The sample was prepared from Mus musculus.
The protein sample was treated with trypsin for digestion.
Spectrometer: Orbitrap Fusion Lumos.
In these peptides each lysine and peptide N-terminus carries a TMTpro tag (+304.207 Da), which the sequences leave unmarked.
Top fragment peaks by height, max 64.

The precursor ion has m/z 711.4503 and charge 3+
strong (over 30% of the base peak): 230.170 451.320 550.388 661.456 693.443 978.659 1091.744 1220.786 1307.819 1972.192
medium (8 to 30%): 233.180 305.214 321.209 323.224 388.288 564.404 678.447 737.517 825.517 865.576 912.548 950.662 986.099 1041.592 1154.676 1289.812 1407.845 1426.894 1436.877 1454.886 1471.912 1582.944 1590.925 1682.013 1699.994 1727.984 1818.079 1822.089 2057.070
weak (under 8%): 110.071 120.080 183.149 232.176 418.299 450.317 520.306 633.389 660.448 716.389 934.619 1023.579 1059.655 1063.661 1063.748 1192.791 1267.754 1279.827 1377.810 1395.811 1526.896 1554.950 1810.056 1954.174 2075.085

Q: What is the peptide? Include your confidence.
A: KQLLESFQVK
Confidence in the match: 0.99

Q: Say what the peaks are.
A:
m/z 451.320: y1
m/z 550.388: y2
m/z 678.447: y3
m/z 825.517: y4
m/z 912.548: y5
m/z 1041.592: y6
m/z 1154.676: y7
m/z 1267.754: y8
m/z 1395.811: y9
m/z 737.517: b1
m/z 865.576: b2
m/z 978.659: b3
m/z 1091.744: b4
m/z 1220.786: b5
m/z 1307.819: b6
m/z 1454.886: b7
m/z 1582.944: b8
m/z 1682.013: b9
m/z 1023.579: y6-H2O
m/z 1377.810: y9-H2O
m/z 1289.812: b6-H2O
m/z 1436.877: b7-H2O
m/z 950.662: a3
m/z 1063.748: a4
m/z 1192.791: a5
m/z 1279.827: a6
m/z 1426.894: a7
m/z 1554.950: a8
m/z 120.080: imm(F)
m/z 305.214: tag ion

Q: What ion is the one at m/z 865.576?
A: The peak at m/z 865.576 is assigned to b2, which represents the first 2 residues (KQ), charge 1+.

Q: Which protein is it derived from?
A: CD9 antigen (Cd9, P40240), residues 168 to 177.

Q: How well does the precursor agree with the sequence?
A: That is an error of +4.9 ppm, since the calculated m/z is 711.4468.

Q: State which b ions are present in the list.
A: b1, b2, b3, b4, b5, b6, b7, b8 and b9.